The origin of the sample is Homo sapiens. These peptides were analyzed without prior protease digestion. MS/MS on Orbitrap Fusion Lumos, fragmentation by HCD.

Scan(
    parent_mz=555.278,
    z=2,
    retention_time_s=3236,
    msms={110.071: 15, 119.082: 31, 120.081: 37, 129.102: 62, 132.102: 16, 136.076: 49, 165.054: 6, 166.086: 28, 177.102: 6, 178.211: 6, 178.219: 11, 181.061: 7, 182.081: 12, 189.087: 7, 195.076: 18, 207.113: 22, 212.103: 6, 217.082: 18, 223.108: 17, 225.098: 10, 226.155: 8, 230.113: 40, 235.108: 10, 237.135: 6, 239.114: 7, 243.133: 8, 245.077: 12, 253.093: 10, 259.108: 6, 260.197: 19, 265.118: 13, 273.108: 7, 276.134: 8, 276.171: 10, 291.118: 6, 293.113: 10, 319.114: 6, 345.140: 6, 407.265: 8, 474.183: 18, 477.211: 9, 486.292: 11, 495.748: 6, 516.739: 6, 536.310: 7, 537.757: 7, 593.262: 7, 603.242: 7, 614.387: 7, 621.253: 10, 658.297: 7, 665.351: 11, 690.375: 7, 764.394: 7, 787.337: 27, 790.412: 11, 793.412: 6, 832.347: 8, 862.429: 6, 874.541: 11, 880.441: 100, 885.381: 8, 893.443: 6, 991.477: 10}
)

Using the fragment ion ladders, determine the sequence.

The 2+ precursor ion, m/z 555.278, has neutral mass 1108.541 Da.

Starting from water plus a proton (19.018), the y series reads from the C-terminus:
y1 132.102: +113.084 = L/I
y2 260.197: +128.095 = K
y3 407.265: +147.068 = F
y4 536.310: +129.045 = E
y5 665.351: +129.041 = E
y6 793.412: +128.061 = Q
y7 880.441: +87.029 = S
From the end of the y ladder to the whole peptide (MH+): 229.11 = tentatively Q + T, order unknown

These steps get as far as [229.11 Da]SQEEFKL, leaving the gaps open. Leu and Ile weigh the same, so both are written L.

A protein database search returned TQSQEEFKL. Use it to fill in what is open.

The gap of 229.11 is TQ, calculated 229.106.
Its calculated mass is 1108.540 Da, and the precursor gives 1108.541.

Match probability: 0.99
Peak labels: y7 = 880.441, b2 = 230.113, immonium F = 120.081, y2 = 260.197, internal SQEE = 474.183, y1 = 132.102, y5 = 665.351, y8-NH3 = 991.477, y3 = 407.265, b7-H2O = 832.347, y4 = 536.310, internal SQE = 345.140, b2-H2O = 212.103, y7-H2O = 862.429, y6 = 793.412, y8-H2O²⁺ = 495.748